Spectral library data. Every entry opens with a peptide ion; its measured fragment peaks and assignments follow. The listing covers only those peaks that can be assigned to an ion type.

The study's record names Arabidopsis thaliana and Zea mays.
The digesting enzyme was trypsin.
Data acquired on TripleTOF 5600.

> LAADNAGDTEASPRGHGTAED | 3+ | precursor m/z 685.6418
157.136 681 a2
185.132 999 b2
371.200 199 b4
435.185 183 y4
468.211 499 b5-NH3
664.325 416 y13(2+)
750.339 426 y15(2+)
785.857 322 y16(2+)
842.884 304 y17(2+)
900.389 382 y18(2+)
935.905 620 y19(2+)
939.448 438 y9
940.425 365 b10-H2O
1008.487 260 y10-H2O
1026.445 243 y10
1097.493 355 y11
1226.548 366 y12
1327.589 261 y13
1481.664 365 y15-H2O
1499.670 429 y15
How sure: very high, 99%

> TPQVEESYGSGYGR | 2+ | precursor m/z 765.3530
199.110 210 b2
325.190 210 internal PQV
327.169 203 b3
452.215 203 y4
486.227 135 internal QVEE
596.276 413 y6
846.391 203 y8
975.428 382 y9
1104.464 999 y10
1203.506 338 y11
1331.547 345 y12
1529.697 290 precursor
How sure: very high, 99%

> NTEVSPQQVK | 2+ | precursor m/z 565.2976
102.057 117 imm(E)
198.086 133 b2-H2O
199.070 91 b2-NH3
216.102 545 b2
226.117 208 internal PQ
300.186 78 y5(2+)
327.126 117 b3-H2O
328.122 159 b3-NH3
345.134 182 b3
354.176 124 internal PQQ
357.219 91 y3-NH3
374.251 91 y3
426.213 161 b4-H2O
441.215 143 internal SPQQ
444.209 91 b4
453.247 130 internal PQQV
484.296 81 y4-H2O
502.304 91 y4
599.351 999 y5
668.394 78 y6-H2O
669.359 72 y6-NH3
686.389 839 y6
738.351 150 b7-H2O
768.397 94 y7-NH3
785.445 571 y7
896.500 179 y8-H2O
914.490 415 y8
How sure: very high, 99%

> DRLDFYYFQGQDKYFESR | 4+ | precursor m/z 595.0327
136.078 431 imm(Y)
255.111 160 b2-NH3
262.150 269 y2
385.232 112 b3
391.205 82 y3
500.227 188 b4
620.290 160 y10-H2O(2+)
620.781 243 y10-NH3(2+)
629.284 160 y10(2+)
647.314 596 b5
701.338 131 y5
810.379 999 b6
829.414 326 y6
944.472 112 y7
945.448 241 a7
973.423 105 b7
1129.514 131 y9
1257.580 52 y10
1404.640 543 y11
1567.713 508 y12
How sure: very high, 99%

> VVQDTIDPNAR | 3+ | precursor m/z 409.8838
171.153 41 a2
199.144 58 b2
212.102 29 internal PN
228.136 35 internal VQ
229.126 127 y4(2+)
244.097 87 internal QD
246.162 29 y2
286.644 52 y5(2+)
327.207 76 b3
343.167 105 y3-NH3
345.146 41 internal QDT
360.207 128 y3
440.222 64 y4-NH3
442.231 50 b4
457.253 999 y4
458.249 41 y4 iso1
515.281 54 a5
525.265 75 b5-H2O
543.280 380 b5
555.241 64 y5-NH3
564.777 81 y10(2+)
572.284 520 y5
638.361 64 b6-H2O
656.377 47 b6
685.362 41 y6
771.390 31 b7
How sure: very high, 99%